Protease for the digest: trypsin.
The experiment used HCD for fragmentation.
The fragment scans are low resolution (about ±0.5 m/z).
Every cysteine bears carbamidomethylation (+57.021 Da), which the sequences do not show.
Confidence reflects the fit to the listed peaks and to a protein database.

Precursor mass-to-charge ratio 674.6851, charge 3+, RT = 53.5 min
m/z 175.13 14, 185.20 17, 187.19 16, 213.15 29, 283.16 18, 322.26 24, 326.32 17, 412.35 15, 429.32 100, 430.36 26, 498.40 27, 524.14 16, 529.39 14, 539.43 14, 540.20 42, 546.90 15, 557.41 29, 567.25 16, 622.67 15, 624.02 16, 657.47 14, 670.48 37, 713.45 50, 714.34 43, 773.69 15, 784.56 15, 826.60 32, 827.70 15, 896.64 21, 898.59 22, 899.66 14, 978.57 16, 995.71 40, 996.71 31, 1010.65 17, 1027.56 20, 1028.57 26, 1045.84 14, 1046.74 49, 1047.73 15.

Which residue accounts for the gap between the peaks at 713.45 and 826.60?
Gap: 113.15 | Match: leucine or isoleucine (L/I) | Residue mass: 113.08

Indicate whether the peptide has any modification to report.
No, there is none to report.

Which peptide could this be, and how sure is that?
IAHYNNISNPDLIQPGQK
Probability: 99%

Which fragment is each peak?
- 429.32: y4
- 557.41: y5 +Q
- 670.48: y6 +I
- 898.59: y8 +DL
- 995.71: y9 +P
- 498.40: y9(2+)
- 185.20: b2 +IA
- 322.26: b3 +H
- 713.45: b6 +YNN
- 826.60: b7 +I
- 1027.56: b9 +SN
- 412.35: y4-17
- 539.43: y5-18
- 978.57: y9-17
- 430.36: y4 iso1
- 827.70: b7 iso1
- 899.66: y8 iso1
- 996.71: y9 iso1

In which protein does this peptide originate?
Uncharacterized protein DR_0888 (DR_0888, Q9RVY3), residues 231 to 248.